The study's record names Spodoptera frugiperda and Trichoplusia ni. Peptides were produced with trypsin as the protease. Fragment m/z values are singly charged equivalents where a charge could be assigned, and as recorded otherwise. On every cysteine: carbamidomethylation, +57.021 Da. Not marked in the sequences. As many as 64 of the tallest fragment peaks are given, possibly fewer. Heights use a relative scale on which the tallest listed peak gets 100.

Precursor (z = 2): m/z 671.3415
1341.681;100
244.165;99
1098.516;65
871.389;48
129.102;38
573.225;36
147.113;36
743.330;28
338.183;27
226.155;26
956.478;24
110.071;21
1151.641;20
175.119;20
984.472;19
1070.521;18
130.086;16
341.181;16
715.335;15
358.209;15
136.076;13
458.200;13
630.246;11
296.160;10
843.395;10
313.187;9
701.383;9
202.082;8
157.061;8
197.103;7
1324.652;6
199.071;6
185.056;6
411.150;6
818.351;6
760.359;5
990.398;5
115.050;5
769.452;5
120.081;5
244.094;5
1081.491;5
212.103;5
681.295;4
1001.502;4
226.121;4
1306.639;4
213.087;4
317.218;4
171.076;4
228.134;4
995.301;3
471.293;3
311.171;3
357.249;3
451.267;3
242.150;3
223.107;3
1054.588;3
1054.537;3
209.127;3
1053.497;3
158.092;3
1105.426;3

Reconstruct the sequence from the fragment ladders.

In neutral form, the 2+ precursor at m/z 671.3415 has a mass of 1340.668 Da.

Reading the y ions from the C-terminus, with water plus a proton (19.018) as the start:
y1 147.113: +128.095 = K
y2 244.165: +97.052 = P
y3 358.209: +114.044 = N
y4 471.293: +113.084 = L/I
y ion 769.452: +298.159 = a gap (residues unknown)
MH+ - last y ion: 572.22 = a gap (residues unknown)

The b series goes from the N-terminus, and its starting value is a proton (1.007):
b ion 458.200: +457.193 = a gap (residues unknown)
b ion 573.225: +115.025 = D
b ion 630.246: +57.021 = G
b ion 743.330: +113.084 = L/I
b ion 871.389: +128.059 = Q
b ion 984.472: +113.083 = L/I
b ion 1098.516: +114.044 = N
Interval from the last b ion to the full peptide (MH+ less H2O): 225.15 = perhaps K + P (order unknown)

That gives (457.193 Da)DGLQLNPK; these steps do not settle the rest. L is written for L/I.

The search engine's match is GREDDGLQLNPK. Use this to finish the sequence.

Gap 457.193 -> GRED (457.192)
Peptide mass: 1340.668 Da (calculated).

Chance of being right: 0.99
Identified fragments: y1 = 147.113, y2 = 244.165, y3 = 358.209, y4 = 471.293, y7 = 769.452, b4 = 458.200, b5 = 573.225, b6 = 630.246, b7 = 743.330, b8 = 871.389, b9 = 984.472, b10 = 1098.516, y1-H2O = 129.102, y1-NH3 = 130.086, y2-H2O = 226.155, y3-NH3 = 341.181, b2-NH3 = 197.103, b10-NH3 = 1081.491, a7 = 715.335, a8 = 843.395, a9 = 956.478, a10 = 1070.521, p = 1341.681, internal NP = 212.103, internal LN = 228.134, internal LQ = 242.150